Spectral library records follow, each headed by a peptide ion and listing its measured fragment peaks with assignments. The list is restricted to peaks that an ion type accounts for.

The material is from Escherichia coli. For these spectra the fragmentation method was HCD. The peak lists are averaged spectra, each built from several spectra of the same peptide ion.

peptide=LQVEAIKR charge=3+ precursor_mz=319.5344
72.0813/31.6% imm. V
84.0448/7.4% imm. E-18
84.0812/5.9% imm. K-17
86.0969/100.0% imm. L/I
101.0713/4.6% imm. Q
102.0553/14.2% imm. E
175.1190/35.0% y1
200.1394/13.0% y3-17^2
201.0871/3.5% internal-EA
201.1236/11.7% internal-VE-28
211.1077/7.9% internal-VE-18
229.1181/6.0% internal-VE
242.1501/4.2% b2
244.1708/9.1% y4^2
286.1873/3.9% y2-17
299.6872/18.0% y5-18^2
303.2139/18.1% y2
308.6927/6.1% y5^2
358.2269/7.2% y6^2
413.2513/22.9% y7-18^2
413.7453/32.7% y7-17^2
416.2980/12.9% y3
487.3352/31.2% y4
598.3663/5.7% y5-18
599.3519/3.6% y5-17
616.3777/35.8% y5
Confidence in the match: high

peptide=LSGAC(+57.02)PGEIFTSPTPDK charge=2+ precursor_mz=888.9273
129.1025/20.6% y1-18
130.0866/9.1% y1-17
133.0430/30.5% imm. C(cam)
147.1130/18.8% y1
173.1286/6.7% a2
201.1232/12.3% b2
216.0982/13.4% internal-SGA
240.1339/18.7% b3-18
258.1450/22.8% b3
284.1242/17.1% internal-PGE
301.1863/14.6% a4
329.1816/19.4% b4
359.1926/38.2% y3
376.1287/12.8% internal-SGAC(+57.02)
397.2064/7.9% internal-PGEI
557.2946/22.8% y5
644.3274/15.4% y6
724.8389/10.5% y13^2
745.3734/14.6% y7
892.4434/24.0% y8
1005.5251/16.2% y9
1191.5813/12.4% y11
1288.6432/100.0% y12
Confidence in the match: high

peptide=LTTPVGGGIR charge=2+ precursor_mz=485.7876
143.1181/6.2% internal-GI-28
158.0925/6.8% y1-17
171.1129/10.4% internal-GI
175.1192/30.1% y1
187.1442/17.4% a2
197.1286/54.8% b2-18
199.1079/6.9% internal-TP
215.1391/12.0% b2
254.1499/6.7% internal-PVG
298.1762/9.8% b3-18
328.1981/27.6% y7^2
402.2458/6.3% y4
442.2369/6.9% y5-17
459.2677/78.0% y5
558.3362/50.2% y6
638.3621/8.8% y7-17
655.3888/100.0% y7
756.4362/22.8% y8
857.4867/11.9% y9
Confidence in the match: high